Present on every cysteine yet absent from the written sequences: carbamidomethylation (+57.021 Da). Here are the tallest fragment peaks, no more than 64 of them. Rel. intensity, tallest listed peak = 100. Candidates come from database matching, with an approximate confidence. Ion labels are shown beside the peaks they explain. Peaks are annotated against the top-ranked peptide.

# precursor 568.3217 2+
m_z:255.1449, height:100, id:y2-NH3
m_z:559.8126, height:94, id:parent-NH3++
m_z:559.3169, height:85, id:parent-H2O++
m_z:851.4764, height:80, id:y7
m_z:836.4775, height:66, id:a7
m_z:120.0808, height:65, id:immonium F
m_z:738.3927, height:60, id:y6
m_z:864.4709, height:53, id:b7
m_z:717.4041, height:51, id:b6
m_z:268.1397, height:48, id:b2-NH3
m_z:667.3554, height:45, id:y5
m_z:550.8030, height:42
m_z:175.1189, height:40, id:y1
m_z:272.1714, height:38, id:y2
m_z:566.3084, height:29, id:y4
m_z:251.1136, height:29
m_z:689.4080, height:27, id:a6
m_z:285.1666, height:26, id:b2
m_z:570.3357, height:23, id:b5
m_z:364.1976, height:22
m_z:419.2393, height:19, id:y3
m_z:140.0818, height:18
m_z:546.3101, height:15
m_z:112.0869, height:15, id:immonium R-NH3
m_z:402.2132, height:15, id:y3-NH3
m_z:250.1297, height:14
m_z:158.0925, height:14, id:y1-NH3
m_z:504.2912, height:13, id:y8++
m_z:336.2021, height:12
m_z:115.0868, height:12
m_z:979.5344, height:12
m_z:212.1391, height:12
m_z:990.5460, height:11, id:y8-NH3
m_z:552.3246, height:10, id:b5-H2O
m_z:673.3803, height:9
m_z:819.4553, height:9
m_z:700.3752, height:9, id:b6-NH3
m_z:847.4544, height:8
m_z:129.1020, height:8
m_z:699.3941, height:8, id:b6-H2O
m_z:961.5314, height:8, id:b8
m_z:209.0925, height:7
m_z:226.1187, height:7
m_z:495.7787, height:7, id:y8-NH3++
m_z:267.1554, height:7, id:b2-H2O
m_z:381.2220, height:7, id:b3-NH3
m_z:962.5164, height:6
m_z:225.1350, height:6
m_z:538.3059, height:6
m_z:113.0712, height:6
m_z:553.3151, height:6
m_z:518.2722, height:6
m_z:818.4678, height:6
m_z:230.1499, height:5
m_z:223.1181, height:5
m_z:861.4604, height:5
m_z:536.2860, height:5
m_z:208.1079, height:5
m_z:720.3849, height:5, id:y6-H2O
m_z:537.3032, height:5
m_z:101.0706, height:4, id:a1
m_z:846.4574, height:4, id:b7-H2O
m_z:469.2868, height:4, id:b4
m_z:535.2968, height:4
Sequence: QRLATFFPR, very strong, 99%
Formula: C53H82N16O12 | Cleavages seen: 8 of 8 | Neutral mass: 1134.629 Da

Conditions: The sample: run type: standard. The peptide ions were fragmented by HCD. These are synthetic peptides, not a digest.